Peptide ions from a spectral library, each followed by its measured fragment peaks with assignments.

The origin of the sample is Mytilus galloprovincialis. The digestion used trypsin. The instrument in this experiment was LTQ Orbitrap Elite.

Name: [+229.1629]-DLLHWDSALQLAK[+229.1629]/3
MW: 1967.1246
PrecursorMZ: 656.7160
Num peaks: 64
110.072 57 imm. H
120.081 5
132.081 4
136.076 5
159.092 39 imm. W
175.119 5
183.150 3
230.171 26 whole tag
251.248 35
253.242 26
257.256 28
261.269 34
345.198 11 b1
376.276 18 y1
377.624 4
430.288 6 a2
447.314 40 y2
458.282 36 b2
543.372 13 a3
559.486 4
560.399 32 y3
571.367 100 b3
605.387 3
653.735 4
658.360 4
671.430 13 y4-NH3
674.078 3
675.494 3
680.433 11 a4
685.409 6
688.458 25 y4
690.405 4
695.765 4
708.426 45 b4
712.749 3
715.774 3
715.836 3
723.984 3
734.651 4
767.592 3
774.211 3
787.177 3
801.539 10 y5
804.419 5
836.691 4
880.471 3
908.349 3
914.858 4
920.024 4
924.703 4
937.751 4
959.604 6 y7
986.137 4
1000.846 4
1009.527 8 b6
1074.638 6 y8
1131.354 4
1167.597 5 b8
1253.716 4
1260.714 4 y9
1376.965 4
1466.413 5
1818.622 5
1928.860 5
Confidence in the match: 0.99